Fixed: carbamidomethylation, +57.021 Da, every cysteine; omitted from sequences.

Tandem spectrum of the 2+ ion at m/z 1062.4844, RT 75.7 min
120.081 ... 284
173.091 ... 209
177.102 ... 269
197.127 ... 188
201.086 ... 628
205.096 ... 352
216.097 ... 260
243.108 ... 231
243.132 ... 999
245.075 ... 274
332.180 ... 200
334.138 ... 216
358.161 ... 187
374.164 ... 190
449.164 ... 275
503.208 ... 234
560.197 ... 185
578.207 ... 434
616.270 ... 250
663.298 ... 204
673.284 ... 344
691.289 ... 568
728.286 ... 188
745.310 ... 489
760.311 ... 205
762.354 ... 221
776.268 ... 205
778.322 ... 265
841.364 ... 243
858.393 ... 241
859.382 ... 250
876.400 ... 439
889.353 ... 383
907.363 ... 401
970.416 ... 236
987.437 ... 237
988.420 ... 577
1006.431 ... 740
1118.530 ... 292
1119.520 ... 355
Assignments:
243.132 → y2-H2O
1006.431 → b9
201.086 → internal AE
988.420 → b9-H2O
691.289 → b6
876.400 → y8
578.207 → b5
907.363 → b8
889.353 → b8-H2O
1119.520 → b10
205.096 → b2
673.284 → b6-H2O
1118.530 → y10
120.081 → imm F
449.164 → b4
245.075 → internal ED
177.102 → a2
778.322 → b7
216.097 → internal QS
859.382 → y8-NH3
858.393 → y8-H2O
987.437 → y9-H2O
243.108 → internal NQ
762.354 → y7
334.138 → b3
173.091 → internal AE-CO
760.311 → b7-H2O
663.298 → a6
332.180 → y3
374.164 → internal SSQA
358.161 → internal DEL
560.197 → b5-H2O
Putative IDs: {"GFEDELSEVLENQSSQAEL": "99%"}
Formula: C89H138N22O38
Error: +0.0 ppm
Bond coverage: 12 of 18
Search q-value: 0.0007
From protein: Chromogranin-A (CHGA, P10645)
Location: 99-117
Observed mass: 2122.954 Da
Order taken from the database: G1-F2, Q13-Q16, A17-L19

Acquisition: Organisms in this study: Homo sapiens and Mus musculus. Enzyme: none (no digestion step). Note that the instrument was Q Exactive.